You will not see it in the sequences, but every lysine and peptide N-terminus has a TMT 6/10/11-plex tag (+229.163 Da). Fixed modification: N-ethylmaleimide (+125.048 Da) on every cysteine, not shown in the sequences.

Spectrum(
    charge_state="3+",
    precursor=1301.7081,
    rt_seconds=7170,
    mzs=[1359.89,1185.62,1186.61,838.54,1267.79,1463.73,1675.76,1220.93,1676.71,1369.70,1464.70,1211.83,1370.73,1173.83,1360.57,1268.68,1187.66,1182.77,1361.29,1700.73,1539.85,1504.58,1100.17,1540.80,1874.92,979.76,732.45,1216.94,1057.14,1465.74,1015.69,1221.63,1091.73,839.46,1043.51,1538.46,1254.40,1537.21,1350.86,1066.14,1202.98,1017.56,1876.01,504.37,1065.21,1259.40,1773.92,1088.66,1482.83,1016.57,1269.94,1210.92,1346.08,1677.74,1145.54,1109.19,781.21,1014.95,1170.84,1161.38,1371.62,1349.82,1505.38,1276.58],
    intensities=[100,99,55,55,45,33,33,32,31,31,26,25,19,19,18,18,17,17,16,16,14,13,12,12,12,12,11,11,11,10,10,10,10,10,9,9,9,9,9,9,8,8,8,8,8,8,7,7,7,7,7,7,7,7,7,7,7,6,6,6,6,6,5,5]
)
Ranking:
  KNWEEFGNPDGPQATSFGIALPAWIVDQK - 90%
Chemical formula: C172[13C]12H275N40[15N]3O50
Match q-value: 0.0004
From protein: Translocation protein SEC63 homolog (Sec63, Q8VHE0)
Protein positions: 159-187
Measured neutral mass: 3902.102 Da
Residues the ladder does not order: K1-E4, F6-G7, P9-D10, G11-Q13, A20-L21, I25-D27, Q28-K29
Peak identities: b21 2+ 1359.89, y8 1185.62, y8 iso1 1186.61, b10 2+ 838.54, b19 2+ 1267.79, b8 1463.73, b10 1675.76, y21 2+ 1220.93, b10 iso1 1676.71, y10 1369.70, b8 iso1 1464.70, y10 iso1 1370.73, b17 2+ 1182.77, b27 2+ 1700.73, y12 1539.85, b16-H2O 2+ 1100.17, y12 iso1 1540.80, y15 1874.92, b13 2+ 979.76, b8 2+ 732.45, b24 2+ 1537.21, b21-H2O 2+ 1350.86, y6 1017.56, y15 iso1 1876.01, y2 504.37, y14 1773.92, y7 1088.66, y11 1482.83, b4 1016.57, b18 2+ 1210.92, b5 1145.54, b16 2+ 1109.19, b14 2+ 1014.95, b7 1349.82

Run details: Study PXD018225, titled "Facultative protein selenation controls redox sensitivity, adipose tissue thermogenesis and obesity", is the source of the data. The analysed material came from Mus musculus. The proteins underwent trypsin digestion. Spectra from LTQ Orbitrap Velos, fragmentation method CID. Fragments were measured at unit resolution, so match them within 0.5 m/z.